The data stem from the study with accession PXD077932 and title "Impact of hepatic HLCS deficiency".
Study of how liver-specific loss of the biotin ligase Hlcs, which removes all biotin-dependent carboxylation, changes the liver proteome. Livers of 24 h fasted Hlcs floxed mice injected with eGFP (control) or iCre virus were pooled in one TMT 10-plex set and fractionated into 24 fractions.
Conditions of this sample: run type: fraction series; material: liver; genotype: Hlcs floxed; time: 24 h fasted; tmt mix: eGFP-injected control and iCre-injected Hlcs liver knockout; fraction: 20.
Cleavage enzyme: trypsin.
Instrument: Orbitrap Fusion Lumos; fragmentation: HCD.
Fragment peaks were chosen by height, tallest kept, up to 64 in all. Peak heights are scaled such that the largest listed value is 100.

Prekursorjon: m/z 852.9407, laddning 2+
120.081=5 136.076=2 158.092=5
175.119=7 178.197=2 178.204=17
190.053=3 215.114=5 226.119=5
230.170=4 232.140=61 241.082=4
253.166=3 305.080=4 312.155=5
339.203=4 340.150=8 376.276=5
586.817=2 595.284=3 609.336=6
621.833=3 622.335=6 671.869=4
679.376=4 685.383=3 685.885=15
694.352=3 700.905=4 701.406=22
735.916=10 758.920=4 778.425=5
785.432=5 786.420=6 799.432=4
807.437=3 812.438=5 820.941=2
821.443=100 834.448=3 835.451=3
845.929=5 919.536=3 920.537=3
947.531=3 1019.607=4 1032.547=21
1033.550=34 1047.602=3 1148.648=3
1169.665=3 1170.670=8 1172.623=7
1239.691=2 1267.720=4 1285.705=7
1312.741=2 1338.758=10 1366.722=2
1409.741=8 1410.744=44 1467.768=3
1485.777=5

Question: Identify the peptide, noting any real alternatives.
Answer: [+42.0106]-M[+15.9949]DVLRPQIVTFDGR
Match confidence: 99%

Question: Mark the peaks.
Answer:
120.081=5 [F immonium] 136.076=2 [?] 158.092=5 [y1-NH3]
175.119=7 [y1] 178.197=2 [?] 178.204=17 [?]
190.053=3 [b1] 215.114=5 [y2-NH3] 226.119=5 [?]
230.170=4 [?] 232.140=61 [y2] 241.082=4 [b2-CH4SO]
253.166=3 [?] 305.080=4 [b2] 312.155=5 [?]
339.203=4 [PQI internal] 340.150=8 [b3-CH4SO] 376.276=5 [?]
586.817=2 [?] 595.284=3 [y5] 609.336=6 [b5-CH4SO]
621.833=3 [?] 622.335=6 [?] 671.869=4 [?]
679.376=4 [?] 685.383=3 [?] 685.885=15 [?]
694.352=3 [y6] 700.905=4 [y12^2] 701.406=22 [?]
735.916=10 [?] 758.920=4 [?] 778.425=5 [?]
785.432=5 [?] 786.420=6 [?] 799.432=4 [?]
807.437=3 [y7] 812.438=5 [?] 820.941=2 [parent-CH4SO^2]
821.443=100 [?] 834.448=3 [b7-CH4SO] 835.451=3 [?]
845.929=5 [?] 919.536=3 [?] 920.537=3 [?]
947.531=3 [b8-CH4SO] 1019.607=4 [?] 1032.547=21 [y9]
1033.550=34 [?] 1047.602=3 [?] 1148.648=3 [?]
1169.665=3 [?] 1170.670=8 [?] 1172.623=7 [?]
1239.691=2 [?] 1267.720=4 [?] 1285.705=7 [?]
1312.741=2 [?] 1338.758=10 [?] 1366.722=2 [?]
1409.741=8 [b12-CH4SO] 1410.744=44 [?] 1467.768=3 [?]
1485.777=5 [?]

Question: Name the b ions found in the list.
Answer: b1 and b2.

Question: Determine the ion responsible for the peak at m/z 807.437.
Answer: Assignment for m/z 807.437: y7, i.e. the last 7 residues (IVTFDGR), charge 1+.

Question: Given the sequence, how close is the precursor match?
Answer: Taking 852.9405 as the calculated m/z, the error equals +0.2 ppm.